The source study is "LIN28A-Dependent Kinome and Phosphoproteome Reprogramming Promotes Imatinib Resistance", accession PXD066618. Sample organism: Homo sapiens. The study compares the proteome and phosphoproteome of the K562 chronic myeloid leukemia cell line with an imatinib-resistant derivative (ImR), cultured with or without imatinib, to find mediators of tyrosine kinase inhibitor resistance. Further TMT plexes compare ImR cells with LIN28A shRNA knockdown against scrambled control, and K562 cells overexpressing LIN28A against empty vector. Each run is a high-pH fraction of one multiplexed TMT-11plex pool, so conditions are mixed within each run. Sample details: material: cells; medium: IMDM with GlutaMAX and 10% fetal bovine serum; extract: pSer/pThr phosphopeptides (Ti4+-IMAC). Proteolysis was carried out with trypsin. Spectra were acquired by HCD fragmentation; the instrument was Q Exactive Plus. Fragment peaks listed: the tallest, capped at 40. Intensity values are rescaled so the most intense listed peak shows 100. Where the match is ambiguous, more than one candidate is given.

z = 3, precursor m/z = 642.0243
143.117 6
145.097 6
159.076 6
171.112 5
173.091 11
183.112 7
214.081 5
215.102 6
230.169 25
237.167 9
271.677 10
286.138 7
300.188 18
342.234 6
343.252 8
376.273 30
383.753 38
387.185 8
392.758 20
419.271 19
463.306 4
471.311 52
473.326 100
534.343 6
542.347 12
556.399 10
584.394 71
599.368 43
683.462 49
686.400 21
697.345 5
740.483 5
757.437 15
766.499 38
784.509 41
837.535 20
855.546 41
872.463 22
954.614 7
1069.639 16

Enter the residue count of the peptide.
14 amino acid residues.

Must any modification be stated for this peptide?
Yes. To report: a TMT 6/10/11-plex tag on the N-terminus, phosphorylation on S12 and a TMT 6/10/11-plex tag on K14.

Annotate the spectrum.
- y_2, 473.326
- b_3, 584.394
- b_2, 471.311
- b_4, 683.462
- y_4-98, 599.368
- b_5, 784.509
- b_6, 855.546
- b_5-18, 766.499
- y_1, 376.273
- whole tag, 230.169
- y_7-98, 872.463
- y_5-98, 686.400
- b_6-18, 837.535
- y_4-98(2+), 300.188
- b_8, 1069.639
- y_6-98, 757.437
- y_3-98, 542.347
- internal TA, 173.091
- y_3-98(2+), 271.677
- a_3, 556.399
- y_2(2+), 237.167
- b_1, 343.252
- internal TAVD, 387.185
- b_7, 954.614
- internal AVD, 286.138
- internal AV-28, 143.117
- internal VD, 215.102
- internal TA-28, 145.097
- internal AS, 159.076
- internal AV, 171.112
- y_4, 697.345

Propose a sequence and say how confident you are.
#1 [TMT6plex]-IQIVTAVDASGS[Phospho]PK[TMT6plex]: very strong, 99%